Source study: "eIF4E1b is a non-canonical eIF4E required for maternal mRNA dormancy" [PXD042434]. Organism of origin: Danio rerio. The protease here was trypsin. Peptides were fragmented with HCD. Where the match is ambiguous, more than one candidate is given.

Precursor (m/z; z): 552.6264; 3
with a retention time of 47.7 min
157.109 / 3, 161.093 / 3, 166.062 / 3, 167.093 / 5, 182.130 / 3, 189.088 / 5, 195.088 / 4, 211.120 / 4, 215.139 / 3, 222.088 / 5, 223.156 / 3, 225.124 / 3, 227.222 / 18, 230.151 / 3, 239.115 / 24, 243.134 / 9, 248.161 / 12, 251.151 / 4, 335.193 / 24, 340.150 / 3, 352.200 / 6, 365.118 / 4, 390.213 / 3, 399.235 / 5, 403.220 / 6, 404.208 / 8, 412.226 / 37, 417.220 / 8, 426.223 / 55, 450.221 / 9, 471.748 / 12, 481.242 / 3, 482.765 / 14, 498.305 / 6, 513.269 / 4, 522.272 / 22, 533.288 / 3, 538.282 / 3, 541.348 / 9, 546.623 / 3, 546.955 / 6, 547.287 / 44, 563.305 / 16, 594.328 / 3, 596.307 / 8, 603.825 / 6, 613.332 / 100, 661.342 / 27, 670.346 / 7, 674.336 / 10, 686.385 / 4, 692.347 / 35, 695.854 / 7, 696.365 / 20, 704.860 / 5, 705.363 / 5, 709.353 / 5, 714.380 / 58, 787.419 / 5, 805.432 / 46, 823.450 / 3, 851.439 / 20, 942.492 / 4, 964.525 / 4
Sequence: RELVDTHIELDSTK (99%)
Mods: none | Chemical formula: C70H118N20O26 | Monoisotopic mass: 1654.8526 Da | Error: +2.9 ppm | Share of listed intensity explained: 84% | Backbone bonds with an ion: 10 of 13 | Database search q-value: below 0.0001 | Order not fixed by the main ion series: R1-L3, T13-K14
Assignments: 613.332 b5, 714.380 b6, 426.223 b7²⁺, 805.432 y7, 547.287 b9²⁺, 692.347 y6, 661.342 b11²⁺, 335.193 y3, 239.115 internal TH, 522.272 y9²⁺, 851.439 b7, 696.365 b6-H2O, 563.305 y5, 482.765 b8²⁺, 471.748 y8²⁺, 248.161 y2, 674.336 y6-H2O, 243.134 internal EL, 450.221 y4, 417.220 b7-H2O²⁺, 596.307 b5-NH3, 695.854 b12-H2O²⁺, 603.825 b10²⁺, 546.955 parent-NH3³⁺, 352.200 internal THI, 403.220 y7²⁺, 498.305 b4, 189.088 internal ST, 705.363 b12²⁺ iso1, 787.419 y7-H2O, 399.235 b3, 704.860 b12²⁺, 964.525 b8, 251.151 internal HI, 942.492 y8, 686.385 a6, 211.120 internal TH-CO, 513.269 y9-H2O²⁺, 223.156 internal HI-CO, 161.093 internal ST-CO, 481.242 internal THIE, 215.139 internal EL-CO, 538.282 b9-H2O²⁺, 225.124 internal EL-H2O, 546.623 parent-H2O³⁺, 230.151 y2-H2O